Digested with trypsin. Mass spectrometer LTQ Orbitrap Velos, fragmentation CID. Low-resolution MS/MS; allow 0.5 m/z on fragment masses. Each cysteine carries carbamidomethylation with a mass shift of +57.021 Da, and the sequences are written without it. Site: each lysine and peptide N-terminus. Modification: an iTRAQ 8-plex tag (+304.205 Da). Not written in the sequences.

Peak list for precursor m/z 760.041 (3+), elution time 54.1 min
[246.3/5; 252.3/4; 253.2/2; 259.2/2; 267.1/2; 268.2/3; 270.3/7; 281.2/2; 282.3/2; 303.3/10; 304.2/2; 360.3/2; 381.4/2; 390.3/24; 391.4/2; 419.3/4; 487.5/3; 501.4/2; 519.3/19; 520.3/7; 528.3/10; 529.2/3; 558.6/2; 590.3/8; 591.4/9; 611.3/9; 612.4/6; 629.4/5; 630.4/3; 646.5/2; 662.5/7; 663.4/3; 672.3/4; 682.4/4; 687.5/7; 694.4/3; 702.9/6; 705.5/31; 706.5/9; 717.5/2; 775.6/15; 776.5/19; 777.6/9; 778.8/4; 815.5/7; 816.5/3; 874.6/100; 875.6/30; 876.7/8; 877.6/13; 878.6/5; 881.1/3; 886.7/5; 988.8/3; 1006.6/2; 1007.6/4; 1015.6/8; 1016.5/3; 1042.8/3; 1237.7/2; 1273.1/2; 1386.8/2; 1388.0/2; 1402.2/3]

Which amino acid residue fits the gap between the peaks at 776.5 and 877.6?
The step is 101.1; threonine (T) has residue mass 101.0 and matches it.

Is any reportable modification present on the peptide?
No modifications to list.

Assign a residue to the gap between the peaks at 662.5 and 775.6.
The residue mass of leucine or isoleucine (L/I) is 113.1, which matches the gap of 113.1.

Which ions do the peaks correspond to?
b6 874.6; y7 705.5; b6 M+1 875.6; y4 390.3; y8 776.5; y5 519.3; b5 775.6; y9 877.6; y3 303.3; y7 M+1 706.5; y8 M+1 777.6; y6 590.3; y5 M+1 520.3; y7-H2O 687.5; b4 662.5; y14++ 702.9; y2 246.3; y9 M+1 878.6; b1 419.3; b17++ 988.8; b8 1042.8; b4 M+1 663.4; y5-H2O 501.4; y10 1006.6

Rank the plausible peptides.
NAGDLVPATEETADAESGAR
Conf.: 99%